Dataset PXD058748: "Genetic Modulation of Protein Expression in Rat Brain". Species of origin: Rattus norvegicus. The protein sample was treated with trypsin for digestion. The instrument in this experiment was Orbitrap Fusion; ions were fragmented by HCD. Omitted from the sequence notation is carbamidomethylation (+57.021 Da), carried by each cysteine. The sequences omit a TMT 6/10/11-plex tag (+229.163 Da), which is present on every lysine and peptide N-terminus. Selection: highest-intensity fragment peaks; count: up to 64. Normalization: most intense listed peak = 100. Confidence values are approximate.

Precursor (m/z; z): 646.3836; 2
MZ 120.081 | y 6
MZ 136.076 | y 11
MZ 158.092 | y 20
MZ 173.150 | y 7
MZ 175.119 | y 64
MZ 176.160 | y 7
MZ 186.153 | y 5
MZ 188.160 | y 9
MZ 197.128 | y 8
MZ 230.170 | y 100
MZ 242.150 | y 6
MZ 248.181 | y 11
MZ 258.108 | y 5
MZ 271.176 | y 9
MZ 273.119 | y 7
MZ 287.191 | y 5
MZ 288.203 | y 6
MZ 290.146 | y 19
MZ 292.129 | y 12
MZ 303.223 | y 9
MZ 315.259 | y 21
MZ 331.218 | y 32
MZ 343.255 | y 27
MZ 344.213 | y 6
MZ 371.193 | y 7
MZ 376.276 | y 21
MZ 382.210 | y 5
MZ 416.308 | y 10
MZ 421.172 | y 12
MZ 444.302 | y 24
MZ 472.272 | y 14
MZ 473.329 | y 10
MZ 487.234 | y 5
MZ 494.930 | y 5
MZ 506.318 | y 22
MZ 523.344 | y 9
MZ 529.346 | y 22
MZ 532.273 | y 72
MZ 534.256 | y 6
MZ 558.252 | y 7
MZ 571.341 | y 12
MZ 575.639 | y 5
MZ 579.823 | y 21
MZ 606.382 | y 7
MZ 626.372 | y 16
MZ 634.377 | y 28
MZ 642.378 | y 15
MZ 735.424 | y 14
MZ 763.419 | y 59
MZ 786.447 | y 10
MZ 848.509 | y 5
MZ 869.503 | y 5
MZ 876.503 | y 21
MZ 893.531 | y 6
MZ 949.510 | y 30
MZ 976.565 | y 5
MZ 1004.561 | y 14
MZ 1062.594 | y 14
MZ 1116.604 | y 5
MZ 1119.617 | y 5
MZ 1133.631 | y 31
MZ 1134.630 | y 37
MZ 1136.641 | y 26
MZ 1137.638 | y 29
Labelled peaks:
175.12  y(1)+ +R
288.20  y(2)+ +I
529.35  y(4)+ +LQ
786.45  y(6)+ +QE
949.51  y(7)+ +Y
343.26  b(1)+ +L
506.32  b(2)+ +Y
634.38  b(3)+ +Q
763.42  b(4)+ +E
876.50  b(5)+ +L
1004.56  b(6)+ +Q
158.09  y(1)-NH3+
271.18  y(2)-NH3+
315.26  a(1)+
606.38  a(3)+
735.42  a(4)+
848.51  a(5)+
976.57  a(6)+
371.19  int QEL
421.17  int YQE
534.26  int YQEL
136.08  Imm-Y
230.17  tag ion
Leading candidate: LYQELQIR
How sure: very high
Precursor mass error: +2.1 ppm | Intensity explained: 48% | Bond coverage: 7 of 7 | Organism: Rattus norvegicus | Neutral mass: 1290.753 Da | Stretches of unproven order: none